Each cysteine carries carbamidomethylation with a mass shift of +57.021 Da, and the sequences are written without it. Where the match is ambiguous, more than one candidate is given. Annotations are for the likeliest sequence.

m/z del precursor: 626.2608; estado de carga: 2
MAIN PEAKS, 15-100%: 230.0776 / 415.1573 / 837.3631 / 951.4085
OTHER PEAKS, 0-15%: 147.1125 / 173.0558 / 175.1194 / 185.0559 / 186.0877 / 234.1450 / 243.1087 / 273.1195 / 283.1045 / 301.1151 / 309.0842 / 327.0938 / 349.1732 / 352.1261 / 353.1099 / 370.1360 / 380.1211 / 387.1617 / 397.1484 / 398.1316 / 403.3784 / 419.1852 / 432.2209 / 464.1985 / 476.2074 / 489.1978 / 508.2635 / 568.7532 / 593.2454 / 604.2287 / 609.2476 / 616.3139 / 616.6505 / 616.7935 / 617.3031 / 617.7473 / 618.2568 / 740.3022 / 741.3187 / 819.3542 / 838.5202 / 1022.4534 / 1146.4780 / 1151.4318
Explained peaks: 147.1125 y(1) | 234.1450 y(2) | 349.1732 y(3) | 464.1985 y(4) | 593.2454 y(5) | 837.3631 y(7) | 419.1852 y(7)++ | 951.4085 y(8) | 476.2074 y(8)++ | 1022.4534 y(9) | 568.7532 y(11)++ | 173.0558 b(2) | 230.0776 b(3) | 301.1151 b(4) | 415.1573 b(5) | 819.3542 y(7)-H2O | 283.1045 b(4)-H2O | 397.1484 b(5)-H2O | 398.1316 b(5)-NH3 | 273.1195 a(4) | 387.1617 a(5) | 617.7473 p-NH3++ | 186.0877 AN internal | 243.1087 GAN internal | 489.1978 PFED internal | 604.2287 PFEDD internal
Candidates:
#1 N[Deamidated]GGANPFEDDSK [very high, 99%]
Modified residues: deamidation on N1; Elemental formula: C51H74N14O23; Precursor mass error: +1.5 ppm; Order not fixed by the main ion series: P6-F7

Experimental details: The sample was prepared from Homo sapiens. Ion dissociation was performed by HCD.